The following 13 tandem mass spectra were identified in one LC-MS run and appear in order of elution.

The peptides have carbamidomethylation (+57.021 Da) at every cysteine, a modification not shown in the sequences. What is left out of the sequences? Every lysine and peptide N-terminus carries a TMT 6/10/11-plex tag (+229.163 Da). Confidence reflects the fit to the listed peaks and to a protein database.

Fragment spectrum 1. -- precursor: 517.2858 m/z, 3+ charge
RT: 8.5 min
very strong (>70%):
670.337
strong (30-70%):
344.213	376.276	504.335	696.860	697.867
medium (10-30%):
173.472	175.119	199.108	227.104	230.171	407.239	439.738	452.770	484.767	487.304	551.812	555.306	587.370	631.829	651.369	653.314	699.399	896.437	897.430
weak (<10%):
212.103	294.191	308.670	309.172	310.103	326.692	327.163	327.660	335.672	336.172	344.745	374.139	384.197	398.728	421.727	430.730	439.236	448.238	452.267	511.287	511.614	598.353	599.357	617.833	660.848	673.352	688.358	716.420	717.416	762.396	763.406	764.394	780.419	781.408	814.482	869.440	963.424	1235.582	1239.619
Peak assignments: 175.119 [y_1]; 448.238 [y_3]; 963.424 [y_7]; 551.812 [b_5(2+)]; 631.829 [b_6(2+)]; 511.287 [p-H2O(3+)]; 511.614 [p-NH3(3+)]; 230.171 [tag ion]
Peptide call: KEQEECIR
Confidence: 0.90
Bond coverage: 4 of 7
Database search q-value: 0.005
Species: Chlamydomonas reinhardtii

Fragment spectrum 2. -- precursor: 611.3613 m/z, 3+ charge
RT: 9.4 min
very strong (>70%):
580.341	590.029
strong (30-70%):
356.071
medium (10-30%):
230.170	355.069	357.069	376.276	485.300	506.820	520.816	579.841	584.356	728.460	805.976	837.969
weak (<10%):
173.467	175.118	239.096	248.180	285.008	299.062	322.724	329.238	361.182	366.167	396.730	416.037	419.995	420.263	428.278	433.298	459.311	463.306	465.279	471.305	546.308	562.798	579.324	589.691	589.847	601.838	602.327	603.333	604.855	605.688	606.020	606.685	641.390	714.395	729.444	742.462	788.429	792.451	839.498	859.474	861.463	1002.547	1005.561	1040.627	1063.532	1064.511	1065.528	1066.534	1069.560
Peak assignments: 376.276 [y_1]; 792.451 [y_5]; 396.730 [y_5(2+)]; 322.724 [b_2(2+)]; 428.278 [b_4(2+)]; 485.300 [b_5(2+)]; 1040.627 [b_6]; 520.816 [b_6(2+)]; 604.855 [b_8(2+)]; 459.311 [y_2-CH4SO]; 590.029 [p-CH4SO(3+)]; 605.688 [p-NH3(3+)]; 230.170 [tag ion]; 606.020 [p-NH3(3+)+i]
Peptide call: GKPNNAPATM(ox)K
Confidence: 0.90
Bond coverage: 6 of 10
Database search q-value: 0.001
Species: Chlamydomonas reinhardtii

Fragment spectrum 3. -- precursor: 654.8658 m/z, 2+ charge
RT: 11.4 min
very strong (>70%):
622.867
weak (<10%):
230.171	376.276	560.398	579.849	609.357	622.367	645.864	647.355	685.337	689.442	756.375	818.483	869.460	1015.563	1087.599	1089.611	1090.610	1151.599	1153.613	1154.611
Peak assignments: 376.276 [y_1]; 560.398 [y_3]; 689.442 [y_4]; 818.483 [y_5]; 685.337 [b_5-CH4SO]; 756.375 [b_6-CH4SO]; 869.460 [b_7-CH4SO]; 622.867 [p-CH4SO(2+)]; 645.864 [p-H2O(2+)]; 230.171 [tag ion]
Peptide call: GGM(ox)EEALK
Confidence: 0.90
Bond coverage: 4 of 7
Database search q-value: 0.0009
Species: Chlamydomonas reinhardtii

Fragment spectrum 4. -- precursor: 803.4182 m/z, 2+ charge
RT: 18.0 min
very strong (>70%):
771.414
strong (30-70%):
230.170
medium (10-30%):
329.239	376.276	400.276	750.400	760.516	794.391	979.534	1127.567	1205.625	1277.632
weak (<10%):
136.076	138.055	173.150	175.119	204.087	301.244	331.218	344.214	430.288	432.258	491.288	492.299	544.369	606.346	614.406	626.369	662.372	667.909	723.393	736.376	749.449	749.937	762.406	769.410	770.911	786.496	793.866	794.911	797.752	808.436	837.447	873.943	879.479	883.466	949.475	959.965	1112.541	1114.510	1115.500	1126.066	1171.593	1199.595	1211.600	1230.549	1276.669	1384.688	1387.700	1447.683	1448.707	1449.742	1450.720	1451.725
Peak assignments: 376.276 [y_1]; 723.393 [y_4]; 837.447 [y_5]; 329.239 [b_1]; 492.299 [b_2]; 606.346 [b_3]; 769.410 [b_4]; 883.466 [b_5]; 1230.549 [b_8]; 301.244 [a_1]; 794.911 [p-NH3(2+)]; 136.076 [imm. Y]; 230.170 [tag ion]
Peptide call: VYNYNTMDK
Confidence: 0.98
Bond coverage: 6 of 8
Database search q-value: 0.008
Species: Chlamydomonas reinhardtii

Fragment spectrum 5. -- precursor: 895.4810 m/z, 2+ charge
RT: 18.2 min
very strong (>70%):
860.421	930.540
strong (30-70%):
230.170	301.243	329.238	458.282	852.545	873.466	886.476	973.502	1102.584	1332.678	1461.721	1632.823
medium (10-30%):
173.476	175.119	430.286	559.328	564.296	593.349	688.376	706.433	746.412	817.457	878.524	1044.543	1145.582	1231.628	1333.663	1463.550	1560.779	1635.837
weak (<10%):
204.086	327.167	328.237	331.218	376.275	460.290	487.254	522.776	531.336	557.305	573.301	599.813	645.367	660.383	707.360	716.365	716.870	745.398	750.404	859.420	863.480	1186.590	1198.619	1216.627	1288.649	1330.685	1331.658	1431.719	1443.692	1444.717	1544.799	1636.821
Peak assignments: 175.119 [y_1]; 460.290 [y_4]; 645.367 [y_6]; 746.412 [y_7]; 817.457 [y_8]; 930.540 [y_9]; 1102.584 [y_11]; 1231.628 [y_12]; 1332.678 [y_13]; 1461.721 [y_14]; 329.238 [b_1]; 458.282 [b_2]; 559.328 [b_3]; 688.376 [b_4]; 745.398 [b_5]; 860.421 [b_6]; 973.502 [b_7]; 1044.543 [b_8]; 1145.582 [b_9]; 1216.627 [b_10]; 1330.685 [b_11]; 1431.719 [b_12]; 1544.799 [b_13]; 557.305 [y_5-NH3]; 1443.692 [y_14-H2O]; 1444.717 [y_14-NH3]; 1198.619 [b_10-H2O]; 301.243 [a_1]; 430.286 [a_2]; 531.336 [a_3]; 886.476 [p-H2O(2+)]; 230.170 [tag ion]
Peptide call: VETEGDIATANTLAR
Confidence: 0.99
Bond coverage: 14 of 14
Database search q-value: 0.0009
Species: Chlamydomonas reinhardtii

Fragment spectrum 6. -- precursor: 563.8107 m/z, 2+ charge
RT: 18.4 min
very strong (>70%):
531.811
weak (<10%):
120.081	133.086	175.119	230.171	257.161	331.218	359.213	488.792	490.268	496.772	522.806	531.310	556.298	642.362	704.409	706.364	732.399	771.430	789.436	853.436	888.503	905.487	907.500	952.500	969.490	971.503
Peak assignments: 175.119 [y_1]; 359.213 [b_1]; 706.364 [b_4]; 853.436 [b_5]; 952.500 [b_6]; 257.161 [y_2-NH3]; 704.409 [y_6-CH4SO]; 642.362 [b_4-CH4SO]; 789.436 [b_5-CH4SO]; 888.503 [b_6-CH4SO]; 331.218 [a_1]; 531.811 [p-CH4SO(2+)]; 120.081 [imm. F]; 230.171 [tag ion]
Peptide call: EM(ox)LSFVR
Confidence: 0.90
Bond coverage: 4 of 6
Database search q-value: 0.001
Species: Chlamydomonas reinhardtii

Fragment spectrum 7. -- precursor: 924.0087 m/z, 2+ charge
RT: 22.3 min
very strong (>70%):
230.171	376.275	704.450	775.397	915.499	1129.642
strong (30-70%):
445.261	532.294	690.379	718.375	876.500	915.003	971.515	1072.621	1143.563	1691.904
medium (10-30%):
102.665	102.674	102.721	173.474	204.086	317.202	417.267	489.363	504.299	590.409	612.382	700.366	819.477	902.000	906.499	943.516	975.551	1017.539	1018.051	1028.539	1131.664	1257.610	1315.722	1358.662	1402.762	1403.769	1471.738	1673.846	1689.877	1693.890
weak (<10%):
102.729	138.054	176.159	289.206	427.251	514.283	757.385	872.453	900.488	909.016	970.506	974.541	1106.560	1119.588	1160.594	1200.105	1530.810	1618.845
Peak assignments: 376.275 [y_1]; 489.363 [y_2]; 590.409 [y_3]; 704.450 [y_4]; 819.477 [y_5]; 876.500 [y_6]; 1072.621 [y_8]; 1129.642 [y_9]; 1315.722 [y_10]; 1402.762 [y_11]; 1530.810 [y_12]; 317.202 [b_1]; 445.261 [b_2]; 532.294 [b_3]; 718.375 [b_4]; 775.397 [b_5]; 872.453 [b_6]; 971.515 [b_7]; 1028.539 [b_8]; 1143.563 [b_9]; 1257.610 [b_10]; 1358.662 [b_11]; 1471.738 [b_12]; 427.251 [b_2-H2O]; 514.283 [b_3-H2O]; 700.366 [b_4-H2O]; 757.385 [b_5-H2O]; 289.206 [a_1]; 417.267 [a_2]; 504.299 [a_3]; 690.379 [a_4]; 943.516 [a_7]; 915.003 [p-H2O(2+)]; 915.499 [p-NH3(2+)]; 230.171 [tag ion]; 1403.769 [y_11+i]
Peptide call: SQSWGPVGDNTLK
Confidence: 0.99
Bond coverage: 12 of 12
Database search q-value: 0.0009

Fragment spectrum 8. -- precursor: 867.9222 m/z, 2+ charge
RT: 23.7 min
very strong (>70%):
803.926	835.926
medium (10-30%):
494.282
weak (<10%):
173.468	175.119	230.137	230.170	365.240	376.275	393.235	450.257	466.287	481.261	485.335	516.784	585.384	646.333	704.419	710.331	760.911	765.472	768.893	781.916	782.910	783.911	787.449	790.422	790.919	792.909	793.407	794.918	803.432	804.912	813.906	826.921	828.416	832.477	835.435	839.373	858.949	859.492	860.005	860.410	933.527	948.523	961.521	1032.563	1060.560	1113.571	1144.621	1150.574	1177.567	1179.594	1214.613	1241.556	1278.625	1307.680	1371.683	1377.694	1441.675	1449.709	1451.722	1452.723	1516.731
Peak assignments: 175.119 [y_1]; 1241.556 [y_10]; 393.235 [b_1]; 494.282 [b_2]; 704.419 [b_4]; 832.477 [b_5]; 961.521 [b_6]; 1032.563 [b_7]; 1179.594 [b_8]; 710.331 [y_6-CH4SO]; 839.373 [y_7-CH4SO]; 1177.567 [y_10-CH4SO]; 1278.625 [y_11-CH4SO]; 365.240 [a_1]; 466.287 [a_2]; 933.527 [a_6]; 835.926 [p-CH4SO(2+)]; 230.170 [tag ion]
Peptide call: YTPLQEAM(ox)M(ox)YAR
Confidence: 0.90
Bond coverage: 8 of 11
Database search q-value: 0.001
Species: Chlamydomonas reinhardtii

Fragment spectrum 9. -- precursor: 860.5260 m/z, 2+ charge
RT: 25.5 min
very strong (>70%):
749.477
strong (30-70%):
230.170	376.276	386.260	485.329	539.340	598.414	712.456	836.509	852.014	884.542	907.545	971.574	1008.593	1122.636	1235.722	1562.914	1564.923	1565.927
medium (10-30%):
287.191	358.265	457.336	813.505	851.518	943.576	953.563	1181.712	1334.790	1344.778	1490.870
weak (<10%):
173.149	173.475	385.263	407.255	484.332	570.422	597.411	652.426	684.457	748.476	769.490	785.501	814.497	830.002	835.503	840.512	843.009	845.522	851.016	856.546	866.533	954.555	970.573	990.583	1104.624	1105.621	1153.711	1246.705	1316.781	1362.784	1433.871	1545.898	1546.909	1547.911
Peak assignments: 376.276 [y_1]; 539.340 [y_2]; 652.426 [y_3]; 749.477 [y_4]; 836.509 [y_5]; 907.545 [y_6]; 1008.593 [y_7]; 1122.636 [y_8]; 1235.722 [y_9]; 1334.790 [y_10]; 1433.871 [y_11]; 287.191 [b_1]; 386.260 [b_2]; 485.329 [b_3]; 598.414 [b_4]; 712.456 [b_5]; 813.505 [b_6]; 884.542 [b_7]; 971.574 [b_8]; 1181.712 [b_10]; 1344.778 [b_11]; 990.583 [y_7-H2O]; 1104.624 [y_8-H2O]; 1316.781 [y_10-H2O]; 866.533 [b_7-H2O]; 953.563 [b_8-H2O]; 954.555 [b_8-NH3]; 358.265 [a_2]; 457.336 [a_3]; 570.422 [a_4]; 684.457 [a_5]; 856.546 [a_7]; 943.576 [a_8]; 1153.711 [a_10]; 851.518 [p-H2O(2+)]; 852.014 [p-NH3(2+)]; 230.170 [tag ion]; 1105.621 [y_8-H2O+i]
Peptide call: GVVLNTASPIYK
Confidence: 0.99
Bond coverage: 11 of 11
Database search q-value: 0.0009

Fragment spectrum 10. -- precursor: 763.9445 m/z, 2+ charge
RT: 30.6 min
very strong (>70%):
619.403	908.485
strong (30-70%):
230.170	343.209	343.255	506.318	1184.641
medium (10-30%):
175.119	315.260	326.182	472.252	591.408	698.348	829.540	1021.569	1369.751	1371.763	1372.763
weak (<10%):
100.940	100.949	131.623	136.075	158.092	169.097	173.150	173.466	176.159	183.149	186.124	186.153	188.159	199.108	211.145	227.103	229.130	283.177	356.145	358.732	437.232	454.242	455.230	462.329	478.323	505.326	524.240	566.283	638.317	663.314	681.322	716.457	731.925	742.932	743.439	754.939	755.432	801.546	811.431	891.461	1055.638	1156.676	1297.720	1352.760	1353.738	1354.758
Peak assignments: 175.119 [y_1]; 343.209 [y_3]; 472.252 [y_4]; 698.348 [y_6]; 811.431 [y_7]; 908.485 [y_8]; 1021.569 [y_9]; 1184.641 [y_10]; 343.255 [b_1]; 506.318 [b_2]; 619.403 [b_3]; 716.457 [b_4]; 829.540 [b_5]; 1055.638 [b_7]; 1352.760 [b_10]; 158.092 [y_1-NH3]; 229.130 [y_2-NH3]; 326.182 [y_3-NH3]; 454.242 [y_4-H2O]; 455.230 [y_4-NH3]; 681.322 [y_6-NH3]; 891.461 [y_8-NH3]; 315.260 [a_1]; 478.323 [a_2]; 591.408 [a_3]; 801.546 [a_5]; 754.939 [p-H2O(2+)]; 755.432 [p-NH3(2+)]; 169.097 [PA internal]; 183.149 [IP-CO internal]; 199.108 [PE-CO internal]; 211.145 [IP internal]; 227.103 [PE internal]; 356.145 [PEE internal]; 566.283 [PLPEE internal]; 136.075 [imm. Y]; 230.170 [tag ion]
Peptide call: IYIPLPEEPAR
Confidence: 0.99
Bond coverage: 8 of 10
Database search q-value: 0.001
Species: Chlamydomonas reinhardtii

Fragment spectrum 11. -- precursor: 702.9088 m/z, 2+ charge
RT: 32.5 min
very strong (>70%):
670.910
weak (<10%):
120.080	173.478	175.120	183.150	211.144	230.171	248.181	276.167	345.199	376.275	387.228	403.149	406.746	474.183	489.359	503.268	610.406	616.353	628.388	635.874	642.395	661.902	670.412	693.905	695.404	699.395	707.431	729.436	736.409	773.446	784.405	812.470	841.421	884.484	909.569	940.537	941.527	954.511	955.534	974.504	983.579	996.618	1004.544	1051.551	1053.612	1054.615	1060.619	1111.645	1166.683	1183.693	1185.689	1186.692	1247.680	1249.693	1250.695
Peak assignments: 175.120 [y_1]; 1060.619 [y_9]; 345.199 [b_1]; 503.268 [b_3]; 616.353 [b_4]; 729.436 [b_5]; 1004.544 [b_7]; 996.618 [y_9-CH4SO]; 812.470 [b_6-CH4SO]; 940.537 [b_7-CH4SO]; 1053.612 [b_8-CH4SO]; 670.910 [p-CH4SO(2+)]; 693.905 [p-H2O(2+)]; 230.171 [tag ion]; 1054.615 [b_8-CH4SO+i]
Peptide call: DSALIM(ox)QLLR
Confidence: 0.90
Bond coverage: 6 of 9
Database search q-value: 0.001
Species: Chlamydomonas reinhardtii

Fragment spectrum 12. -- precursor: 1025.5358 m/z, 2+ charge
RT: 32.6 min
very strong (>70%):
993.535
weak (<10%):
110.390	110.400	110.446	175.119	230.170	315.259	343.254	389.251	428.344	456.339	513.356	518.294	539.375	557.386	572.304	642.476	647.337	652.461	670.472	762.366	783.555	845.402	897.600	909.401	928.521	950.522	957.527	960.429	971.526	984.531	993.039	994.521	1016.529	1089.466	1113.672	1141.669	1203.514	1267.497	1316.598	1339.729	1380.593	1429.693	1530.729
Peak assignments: 175.119 [y_1]; 389.251 [y_3]; 518.294 [y_4]; 647.337 [y_5]; 762.366 [y_6]; 909.401 [y_7]; 1380.593 [y_11]; 343.254 [b_1]; 456.339 [b_2]; 557.386 [b_3]; 670.472 [b_4]; 783.555 [b_5]; 897.600 [b_6]; 1141.669 [b_8]; 960.429 [y_8-CH4SO]; 1089.466 [y_9-CH4SO]; 1203.514 [y_10-CH4SO]; 1316.598 [y_11-CH4SO]; 1530.729 [y_13-CH4SO]; 845.402 [y_14-H2O(2+)]; 539.375 [b_3-H2O]; 652.461 [b_4-H2O]; 1339.729 [b_10-CH4SO]; 315.259 [a_1]; 428.344 [a_2]; 642.476 [a_4]; 1113.672 [a_8]; 993.535 [p-CH4SO(2+)]; 1016.529 [p-H2O(2+)]; 230.170 [tag ion]
Peptide call: LLTILNEDM(ox)DEETLR
Confidence: 0.99
Bond coverage: 12 of 14
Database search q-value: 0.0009

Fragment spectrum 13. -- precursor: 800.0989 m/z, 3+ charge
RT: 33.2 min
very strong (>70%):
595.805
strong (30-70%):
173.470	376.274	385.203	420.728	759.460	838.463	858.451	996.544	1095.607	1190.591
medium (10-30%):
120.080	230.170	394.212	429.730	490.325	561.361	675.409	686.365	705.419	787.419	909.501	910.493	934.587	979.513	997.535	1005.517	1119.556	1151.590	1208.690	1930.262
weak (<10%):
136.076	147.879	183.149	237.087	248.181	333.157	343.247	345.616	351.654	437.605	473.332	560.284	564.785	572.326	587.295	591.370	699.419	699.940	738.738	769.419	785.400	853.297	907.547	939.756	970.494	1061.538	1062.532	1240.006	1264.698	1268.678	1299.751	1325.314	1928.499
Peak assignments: 376.274 [y_1]; 490.325 [y_2]; 561.361 [y_3]; 675.409 [y_4]; 838.463 [y_5]; 909.501 [y_6]; 996.544 [y_7]; 1095.607 [y_8]; 1208.690 [y_9]; 572.326 [b_4]; 686.365 [b_5]; 787.419 [b_6]; 858.451 [b_7]; 1005.517 [b_8]; 1119.556 [b_9]; 1190.591 [b_10]; 979.513 [y_7-NH3]; 769.419 [b_6-H2O]; 333.157 [AFN internal]; 120.080 [imm. F]; 136.076 [imm. Y]; 230.170 [tag ion]
Peptide call: EAAANTAFNAIVSAYNANK
Confidence: 0.99
Bond coverage: 15 of 18
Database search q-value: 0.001
Species: Chlamydomonas reinhardtii

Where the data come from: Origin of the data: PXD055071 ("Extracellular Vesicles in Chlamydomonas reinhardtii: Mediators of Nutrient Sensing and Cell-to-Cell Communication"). Sampled organism(s): Chlamydomonas reinhardtii. The study examines extracellular vesicles released by the green microalga Chlamydomonas reinhardtii at different growth stages and under nitrogen depletion. EV proteomes were compared across logarithmic growth, nitrogen depletion and plateau (stationary) stage cultures, each in triplicate. Cells grown in TAP or nitrogen-free TAP under continuous light at 25 °C; extracellular vesicles isolated from culture medium and proteins analysed by LC-MS/MS on an Orbitrap Fusion. Sample details: material: extracellular vesicles from culture medium. Enzyme: trypsin. How were the spectra acquired? On Orbitrap Fusion, using HCD.